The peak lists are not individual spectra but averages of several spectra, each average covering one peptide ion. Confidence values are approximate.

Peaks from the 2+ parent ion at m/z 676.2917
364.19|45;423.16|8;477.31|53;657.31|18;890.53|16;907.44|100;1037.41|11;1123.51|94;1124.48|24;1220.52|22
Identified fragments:
ion	m/z
y3	364.19
y4	477.31
b6-H2O	657.31
y8	907.44
y10	1123.51
y10 M+1	1124.48
y11-H2O	1220.52
Likeliest peptide: LDSEDDAELAHH
Chance of being right: 90%
Close rivals: none in contention
Mods: none; Calculated mass: 1350.5688 Da; Intensity explained: 91%; Cleavages seen: 4 of 11; Organism: Escherichia coli; Residues the ladder does not order: L1-D2, S3-E4, D5-E8, A10-H12

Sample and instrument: Material from Escherichia coli was analysed. The experiment used HCD for fragmentation. Fragment tolerance: 0.5 m/z.